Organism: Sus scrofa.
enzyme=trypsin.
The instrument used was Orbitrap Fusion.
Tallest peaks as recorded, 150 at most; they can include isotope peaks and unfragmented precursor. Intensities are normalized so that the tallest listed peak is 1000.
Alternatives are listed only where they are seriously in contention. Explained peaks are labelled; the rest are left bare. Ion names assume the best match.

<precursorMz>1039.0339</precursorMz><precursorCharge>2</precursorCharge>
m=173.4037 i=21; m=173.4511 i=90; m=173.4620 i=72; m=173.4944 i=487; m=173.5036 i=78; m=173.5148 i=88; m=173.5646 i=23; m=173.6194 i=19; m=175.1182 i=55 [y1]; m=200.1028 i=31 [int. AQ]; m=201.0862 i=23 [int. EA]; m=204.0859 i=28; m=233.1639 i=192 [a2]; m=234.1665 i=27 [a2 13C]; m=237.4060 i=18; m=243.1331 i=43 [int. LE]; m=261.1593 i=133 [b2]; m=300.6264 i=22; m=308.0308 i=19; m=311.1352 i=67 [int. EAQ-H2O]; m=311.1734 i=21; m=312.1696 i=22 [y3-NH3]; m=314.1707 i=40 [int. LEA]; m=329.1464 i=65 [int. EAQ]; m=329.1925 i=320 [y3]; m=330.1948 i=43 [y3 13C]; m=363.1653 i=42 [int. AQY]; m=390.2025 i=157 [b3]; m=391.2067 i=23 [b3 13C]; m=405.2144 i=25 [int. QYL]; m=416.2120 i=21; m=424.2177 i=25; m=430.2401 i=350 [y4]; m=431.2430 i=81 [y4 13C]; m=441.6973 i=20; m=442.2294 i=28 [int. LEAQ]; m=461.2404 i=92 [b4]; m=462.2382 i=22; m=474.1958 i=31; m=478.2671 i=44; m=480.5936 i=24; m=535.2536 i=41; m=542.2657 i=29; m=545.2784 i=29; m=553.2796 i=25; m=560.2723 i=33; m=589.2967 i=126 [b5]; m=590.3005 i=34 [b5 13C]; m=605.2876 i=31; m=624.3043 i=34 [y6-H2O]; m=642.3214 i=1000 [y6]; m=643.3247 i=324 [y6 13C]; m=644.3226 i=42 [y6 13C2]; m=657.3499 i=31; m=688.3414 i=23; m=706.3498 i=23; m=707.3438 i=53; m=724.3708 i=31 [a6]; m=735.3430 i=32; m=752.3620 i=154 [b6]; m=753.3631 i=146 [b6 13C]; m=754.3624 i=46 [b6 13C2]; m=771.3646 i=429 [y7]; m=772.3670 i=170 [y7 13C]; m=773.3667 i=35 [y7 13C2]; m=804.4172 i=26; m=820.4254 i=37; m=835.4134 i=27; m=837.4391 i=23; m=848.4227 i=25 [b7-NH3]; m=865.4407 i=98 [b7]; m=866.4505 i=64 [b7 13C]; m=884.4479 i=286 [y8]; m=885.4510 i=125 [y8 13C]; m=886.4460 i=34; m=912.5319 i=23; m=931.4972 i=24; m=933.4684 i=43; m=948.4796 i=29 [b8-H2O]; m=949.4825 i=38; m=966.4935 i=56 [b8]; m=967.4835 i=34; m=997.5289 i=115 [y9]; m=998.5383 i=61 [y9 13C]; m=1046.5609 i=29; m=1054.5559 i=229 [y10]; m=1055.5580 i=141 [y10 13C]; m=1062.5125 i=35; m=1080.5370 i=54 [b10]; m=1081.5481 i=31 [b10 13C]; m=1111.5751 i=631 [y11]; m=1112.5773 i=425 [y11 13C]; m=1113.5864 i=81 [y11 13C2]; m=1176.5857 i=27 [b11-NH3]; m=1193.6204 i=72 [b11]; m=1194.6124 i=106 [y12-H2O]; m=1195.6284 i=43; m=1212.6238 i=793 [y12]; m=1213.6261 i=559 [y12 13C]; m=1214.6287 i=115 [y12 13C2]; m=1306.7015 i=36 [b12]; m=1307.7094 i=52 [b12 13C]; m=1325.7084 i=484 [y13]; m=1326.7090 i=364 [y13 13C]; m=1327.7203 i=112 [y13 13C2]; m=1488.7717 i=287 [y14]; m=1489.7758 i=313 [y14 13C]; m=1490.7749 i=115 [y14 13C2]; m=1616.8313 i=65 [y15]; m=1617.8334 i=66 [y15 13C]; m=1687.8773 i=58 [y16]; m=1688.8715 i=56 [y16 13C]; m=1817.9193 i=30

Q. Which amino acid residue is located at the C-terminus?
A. R (arginine).

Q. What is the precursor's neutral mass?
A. It is 2076.053 Da, since (m/z − 1.00728) × 2 gives that value.

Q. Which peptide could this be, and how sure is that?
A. FLEAQYLTGGLIEPDTPGR
P(correct): 0.99

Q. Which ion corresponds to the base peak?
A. The peak at m/z 642.3214 belongs to y6, i.e. the last 6 residues (PDTPGR), charge 1+.

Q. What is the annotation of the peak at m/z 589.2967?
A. The peak at m/z 589.2967 is assigned to b5, which represents the first 5 residues (FLEAQ), charge 1+.

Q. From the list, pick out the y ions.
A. y1, y3, y4, y6, y7, y8, y9, y10, y11, y12, y13, y14, y15 and y16.